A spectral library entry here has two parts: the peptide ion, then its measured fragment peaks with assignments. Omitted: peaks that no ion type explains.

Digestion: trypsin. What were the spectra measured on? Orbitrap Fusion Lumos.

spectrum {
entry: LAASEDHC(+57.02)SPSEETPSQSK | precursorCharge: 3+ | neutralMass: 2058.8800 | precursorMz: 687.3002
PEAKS
- 101.070 (97) <imm Q>
- 102.054 (35) <imm E>
- 110.071 (84) <imm H>
- 129.102 (60) <y1-H2O>
- 130.086 (28) <y1-NH3>
- 147.113 (43) <y1>
- 157.098 (32) <internal SP-CO>
- 157.133 (714) <a2>
- 159.076 (32) <internal AS>
- 185.091 (72) <internal SP>
- 185.128 (572) <b2>
- 212.102 (44) <internal AAS-H2O>
- 216.135 (35) <y2-H2O>
- 230.113 (46) <internal AAS>
- 234.144 (140) <y2>
- 256.164 (51) <b3>
- 273.648 (119) <y5++>
- 295.139 (66) <internal PSQ-H2O>
- 313.151 (100) <internal PSQ>
- 344.192 (54) <y3-H2O>
- 345.176 (58) <y3-NH3>
- 362.201 (66) <y3>
- 449.235 (141) <y4>
- 469.166 (45) <internal SEDH>
- 528.268 (74) <y5-H2O>
- 545.252 (53) <y10++>
- 546.287 (999) <y5>
- 647.333 (275) <y6>
- 724.323 (34) <b7>
- 737.317 (61) <y13++>
- 758.369 (83) <y7-H2O>
- 776.382 (211) <y7>
- 794.831 (47) <y14++>
- 859.344 (48) <y15++>
- 905.417 (77) <y8>
- 943.389 (47) <a9>
- 953.369 (108) <b9-H2O>
- 964.898 (63) <y18-H2O++>
- 971.377 (106) <b9>
- 973.905 (202) <y18++>
- 992.449 (103) <y9>
- 1089.502 (372) <y10>
- 1176.518 (147) <y11>
- 1336.553 (91) <y12>
- 1804.714 (242) <y16>
- 1857.748 (205) <y17-H2O>
- 1875.764 (662) <y17>
}
Confidence: near certain, 99%

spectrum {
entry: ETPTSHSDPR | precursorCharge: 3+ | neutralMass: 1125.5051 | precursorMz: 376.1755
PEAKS
- 102.054 (29) <a1>
- 110.071 (61) <imm H>
- 157.108 (14) <y1-H2O>
- 158.093 (10) <y1-NH3>
- 175.118 (146) <y1>
- 203.101 (53) <a2>
- 213.086 (36) <b2-H2O>
- 231.097 (15) <b2>
- 254.161 (21) <y2-H2O>
- 255.143 (39) <y2-NH3>
- 272.171 (999) <y2>
- 306.148 (16) <y5++>
- 308.134 (17) <internal TSH-H2O>
- 326.145 (19) <internal TSH>
- 340.124 (77) <internal HSD>
- 423.194 (31) <internal PTSH>
- 427.155 (91) <internal SHSD>
- 474.228 (21) <y4>
- 625.255 (161) <internal PTSHSD>
- 698.323 (31) <y6>
- 896.419 (47) <y8>
}
Confidence: near certain, 99%

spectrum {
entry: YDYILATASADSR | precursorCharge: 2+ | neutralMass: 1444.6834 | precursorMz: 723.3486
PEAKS
- 136.075 (727) <imm Y>
- 158.091 (19) <y1-NH3>
- 175.119 (62) <y1>
- 185.128 (13) <internal LA>
- 199.180 (28) <internal IL-CO>
- 227.175 (31) <internal IL>
- 245.124 (22) <y2-NH3>
- 249.159 (155) <internal YI-CO>
- 251.102 (128) <a2>
- 262.150 (520) <y2>
- 277.154 (95) <internal YI>
- 279.097 (491) <b2>
- 360.149 (19) <y3-NH3>
- 377.178 (25) <y3>
- 390.240 (14) <internal YIL>
- 392.180 (152) <internal DYI>
- 414.160 (28) <a3>
- 442.160 (465) <b3>
- 448.217 (27) <y4>
- 505.264 (31) <internal DYIL>
- 518.218 (16) <y5-NH3>
- 527.248 (112) <a4>
- 535.247 (135) <y5>
- 555.243 (73) <b4>
- 589.256 (14) <y6-NH3>
- 606.284 (201) <y6>
- 689.320 (21) <y7-H2O>
- 690.307 (30) <y7-NH3>
- 707.331 (507) <y7>
- 760.355 (79) <y8-H2O>
- 778.367 (819) <y8>
- 873.438 (101) <y9-H2O>
- 891.451 (999) <y9>
- 1004.536 (230) <y10>
- 1167.598 (99) <y11>
- 1282.619 (44) <y12>
}
Confidence: near certain, 99%

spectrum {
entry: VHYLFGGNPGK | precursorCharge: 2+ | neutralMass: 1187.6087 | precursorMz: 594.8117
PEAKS
- 110.071 (159) <imm H>
- 120.081 (98) <imm F>
- 129.102 (72) <y1-H2O>
- 136.076 (999) <imm Y>
- 147.113 (66) <y1>
- 209.140 (98) <a2>
- 237.134 (423) <b2>
- 301.186 (285) <y3>
- 400.197 (223) <b3>
- 529.268 (105) <y6>
- 676.340 (147) <y7>
- 789.426 (215) <y8>
- 952.488 (359) <y9>
- 1089.543 (187) <y10>
}
Confidence: near certain, 99%

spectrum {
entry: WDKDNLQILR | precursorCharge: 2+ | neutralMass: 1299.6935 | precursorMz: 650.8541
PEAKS
- 101.071 (59) <imm Q>
- 159.091 (446) <imm W>
- 175.119 (213) <y1>
- 288.203 (145) <y2>
- 302.114 (53) <b2>
- 343.161 (52) <internal DNL>
- 401.286 (145) <y3>
- 413.181 (65) <b3-NH3>
- 471.220 (87) <internal DNLQ>
- 528.209 (46) <b4-NH3>
- 529.346 (312) <y4>
- 545.235 (62) <b4>
- 659.283 (48) <b5>
- 756.471 (539) <y6>
- 854.477 (37) <y7-NH3>
- 871.498 (999) <y7>
- 999.593 (889) <y8>
- 1097.602 (70) <y9-NH3>
- 1114.620 (638) <y9>
- 1300.700 (376) <parent>
}
Confidence: near certain, 99%